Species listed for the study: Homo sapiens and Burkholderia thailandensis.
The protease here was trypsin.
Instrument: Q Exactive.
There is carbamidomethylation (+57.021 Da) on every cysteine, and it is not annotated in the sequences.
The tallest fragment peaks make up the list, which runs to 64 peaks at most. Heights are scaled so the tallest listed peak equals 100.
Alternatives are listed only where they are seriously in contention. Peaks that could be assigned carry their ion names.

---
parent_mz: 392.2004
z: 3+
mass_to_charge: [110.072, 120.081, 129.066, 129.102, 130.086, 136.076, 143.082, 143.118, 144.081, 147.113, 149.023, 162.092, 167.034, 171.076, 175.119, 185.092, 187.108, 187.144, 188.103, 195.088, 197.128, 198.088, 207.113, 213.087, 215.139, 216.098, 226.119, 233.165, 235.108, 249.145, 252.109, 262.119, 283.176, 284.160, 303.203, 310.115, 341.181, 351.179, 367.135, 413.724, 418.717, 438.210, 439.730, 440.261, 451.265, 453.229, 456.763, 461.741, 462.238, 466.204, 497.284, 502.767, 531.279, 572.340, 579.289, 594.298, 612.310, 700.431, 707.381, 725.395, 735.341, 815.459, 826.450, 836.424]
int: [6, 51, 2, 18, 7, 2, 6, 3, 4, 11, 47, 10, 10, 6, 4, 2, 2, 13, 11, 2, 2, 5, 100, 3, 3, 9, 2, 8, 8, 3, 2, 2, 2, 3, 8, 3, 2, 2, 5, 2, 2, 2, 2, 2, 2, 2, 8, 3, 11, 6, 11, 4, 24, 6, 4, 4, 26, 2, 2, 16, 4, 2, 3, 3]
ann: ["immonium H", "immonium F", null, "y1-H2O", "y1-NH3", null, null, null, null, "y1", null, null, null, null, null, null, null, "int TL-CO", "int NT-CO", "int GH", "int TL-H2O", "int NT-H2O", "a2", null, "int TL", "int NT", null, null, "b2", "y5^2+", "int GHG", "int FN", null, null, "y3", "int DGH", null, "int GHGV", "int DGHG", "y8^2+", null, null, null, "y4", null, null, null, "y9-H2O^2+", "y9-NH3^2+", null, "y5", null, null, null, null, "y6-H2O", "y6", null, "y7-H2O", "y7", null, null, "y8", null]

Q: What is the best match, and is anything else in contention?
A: SFNTLDGHGVK [secure, 99%]